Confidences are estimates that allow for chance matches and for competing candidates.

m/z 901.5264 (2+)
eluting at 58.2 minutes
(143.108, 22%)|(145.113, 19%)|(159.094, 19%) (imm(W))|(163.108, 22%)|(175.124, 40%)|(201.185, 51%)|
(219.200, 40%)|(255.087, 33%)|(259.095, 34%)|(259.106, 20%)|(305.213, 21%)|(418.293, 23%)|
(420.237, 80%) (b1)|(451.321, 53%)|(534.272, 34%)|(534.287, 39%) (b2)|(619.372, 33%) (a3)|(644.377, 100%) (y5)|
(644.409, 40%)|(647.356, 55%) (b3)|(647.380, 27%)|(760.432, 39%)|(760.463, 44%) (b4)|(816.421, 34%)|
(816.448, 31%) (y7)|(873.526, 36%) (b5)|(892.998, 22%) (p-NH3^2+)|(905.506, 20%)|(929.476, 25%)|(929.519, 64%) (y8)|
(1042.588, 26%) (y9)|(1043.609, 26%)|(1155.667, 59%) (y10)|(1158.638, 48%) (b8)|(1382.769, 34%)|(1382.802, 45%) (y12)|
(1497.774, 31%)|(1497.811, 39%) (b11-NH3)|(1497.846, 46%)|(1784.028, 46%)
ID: [+304.2054]-DNLLILGDWLGLR [secure, 99%]
Mods: an iTRAQ 8-plex tag on the N-terminus
Chemical formula: C76[13C]7H136N21[15N]O22
Precursor error: -1.2 ppm
Share of listed intensity explained: 49%
Observed mass: 1801.038 Da

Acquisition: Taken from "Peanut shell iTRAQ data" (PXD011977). The sample analysed here came from Arachis hypogaea. Experimental condition: run type: fraction series; material: shell; extract: high-pH reversed-phase peptide fraction; itraq channels: mixed treatment conditions. Enzymatic digestion was performed using trypsin. Data acquired on TripleTOF 5600.